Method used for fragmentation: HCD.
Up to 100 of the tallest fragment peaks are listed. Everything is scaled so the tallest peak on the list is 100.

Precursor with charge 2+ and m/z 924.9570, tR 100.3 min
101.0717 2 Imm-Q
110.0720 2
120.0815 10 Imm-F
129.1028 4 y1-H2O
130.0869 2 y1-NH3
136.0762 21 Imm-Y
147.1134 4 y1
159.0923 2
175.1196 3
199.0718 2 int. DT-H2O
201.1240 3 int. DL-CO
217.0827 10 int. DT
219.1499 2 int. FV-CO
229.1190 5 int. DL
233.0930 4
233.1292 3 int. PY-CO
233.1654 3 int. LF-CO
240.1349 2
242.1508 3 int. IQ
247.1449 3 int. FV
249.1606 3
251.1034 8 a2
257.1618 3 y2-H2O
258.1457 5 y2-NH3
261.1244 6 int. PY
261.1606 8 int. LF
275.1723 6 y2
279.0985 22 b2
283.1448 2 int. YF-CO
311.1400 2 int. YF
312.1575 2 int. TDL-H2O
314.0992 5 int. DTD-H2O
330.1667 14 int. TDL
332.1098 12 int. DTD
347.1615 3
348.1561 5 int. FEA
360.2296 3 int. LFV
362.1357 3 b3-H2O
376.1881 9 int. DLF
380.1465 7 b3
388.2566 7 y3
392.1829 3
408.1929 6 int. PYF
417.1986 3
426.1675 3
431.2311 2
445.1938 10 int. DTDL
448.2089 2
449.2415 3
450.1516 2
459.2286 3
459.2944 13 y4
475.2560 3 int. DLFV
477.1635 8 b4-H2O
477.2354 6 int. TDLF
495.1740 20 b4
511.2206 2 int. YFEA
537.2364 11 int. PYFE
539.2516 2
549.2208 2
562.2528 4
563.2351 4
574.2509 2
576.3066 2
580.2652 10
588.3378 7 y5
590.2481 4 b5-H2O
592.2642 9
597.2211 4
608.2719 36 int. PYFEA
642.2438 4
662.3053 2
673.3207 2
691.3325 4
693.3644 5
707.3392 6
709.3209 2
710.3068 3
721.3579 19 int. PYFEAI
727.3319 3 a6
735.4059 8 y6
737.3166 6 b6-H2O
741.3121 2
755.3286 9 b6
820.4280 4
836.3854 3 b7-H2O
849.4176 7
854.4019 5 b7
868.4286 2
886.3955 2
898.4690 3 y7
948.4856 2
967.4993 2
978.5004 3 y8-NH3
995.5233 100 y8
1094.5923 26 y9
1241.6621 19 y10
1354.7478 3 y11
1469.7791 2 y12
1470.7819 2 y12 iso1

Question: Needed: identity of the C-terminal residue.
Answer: K (lysine).

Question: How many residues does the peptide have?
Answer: Residues: 15.

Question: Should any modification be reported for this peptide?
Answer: No modification to report.

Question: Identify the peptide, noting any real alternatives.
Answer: YDTDLFVPYFEAIQK (confidence 99%)

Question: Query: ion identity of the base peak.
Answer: The ion observed at m/z 995.5233 is y8. It represents the last 8 residues (PYFEAIQK), charge 1+.

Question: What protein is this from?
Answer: Alanine--tRNA ligase, cytoplasmic (AARS1, P49588), residues 258 to 272.

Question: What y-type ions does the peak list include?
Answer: y1, y2, y3, y4, y5, y6, y7, y8, y9, y10, y11 and y12.

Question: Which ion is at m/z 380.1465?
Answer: The ion b3 accounts for m/z 380.1465: the first 3 residues (YDT), charge 1+.